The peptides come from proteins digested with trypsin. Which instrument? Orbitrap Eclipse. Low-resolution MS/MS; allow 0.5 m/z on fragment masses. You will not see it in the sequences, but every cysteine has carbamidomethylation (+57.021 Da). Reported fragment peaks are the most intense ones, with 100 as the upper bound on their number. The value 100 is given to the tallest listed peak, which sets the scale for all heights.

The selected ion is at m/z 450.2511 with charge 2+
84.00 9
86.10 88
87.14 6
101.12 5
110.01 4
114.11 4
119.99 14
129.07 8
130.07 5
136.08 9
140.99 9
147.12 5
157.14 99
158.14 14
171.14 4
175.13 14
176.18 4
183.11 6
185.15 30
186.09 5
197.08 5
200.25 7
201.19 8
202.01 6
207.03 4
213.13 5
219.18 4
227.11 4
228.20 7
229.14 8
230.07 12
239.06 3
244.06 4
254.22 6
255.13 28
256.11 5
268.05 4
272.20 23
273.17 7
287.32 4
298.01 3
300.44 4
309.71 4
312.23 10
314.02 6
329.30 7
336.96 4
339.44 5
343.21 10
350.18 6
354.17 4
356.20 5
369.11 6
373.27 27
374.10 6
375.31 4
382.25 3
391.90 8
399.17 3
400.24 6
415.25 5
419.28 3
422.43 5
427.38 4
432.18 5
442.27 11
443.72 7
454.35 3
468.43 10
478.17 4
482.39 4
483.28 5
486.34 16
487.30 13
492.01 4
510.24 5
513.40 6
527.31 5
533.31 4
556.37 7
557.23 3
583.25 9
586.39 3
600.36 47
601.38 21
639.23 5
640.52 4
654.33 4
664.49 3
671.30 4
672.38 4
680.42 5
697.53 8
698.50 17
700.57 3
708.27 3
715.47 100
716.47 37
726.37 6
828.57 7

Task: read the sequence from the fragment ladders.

Since the precursor at m/z 450.2511 has charge 2+, its neutral mass is 898.488 Da.

y series | from C-terminus | start H2O + H+ (19.018):
y1 175.13: +156.11 = R
y3 373.27: +198.14 = possibly P + T, or V + V
y4 486.34: +113.07 = L/I
y5 600.36: +114.02 = N
y6 715.47: +115.11 = D
y7 828.57: +113.10 = L/I
Step from the last y ion to MH+: 70.92 = A

b series from the N-terminal end, starting value H+ (1.007):
b2 185.15: +184.14 = possibly A + L/I, or P + S
b 527.31: +342.16 = possibly R + W
Interval from the last b ion to the full peptide (MH+ less H2O): 354.17 = a stretch of undetermined residues

The steps fix ALDNL[198.14]R, where a mass stands for residues that they leave open. Any L could be I.

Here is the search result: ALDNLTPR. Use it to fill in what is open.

The gap of 198.14 is TP, calculated 198.100.
Whole peptide: calculated 898.487 Da, measured 898.488.

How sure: confident, 99%
Ion assignments: 86.10 immonium L/I; 157.14 a2 or y1-H2O; 175.13 y1; 185.15 b2; 254.22 y2-H2O; 255.13 y2-NH3; 272.20 y2 or a3; 356.20 y3-NH3; 373.27 y3; 374.10 y3 isotope; 486.34 y4; 510.24 b5-NH3; 527.31 b5; 583.25 y5-NH3; 600.36 y5; 601.38 y5 isotope; 715.47 y6; 716.47 y6 isotope; 828.57 y7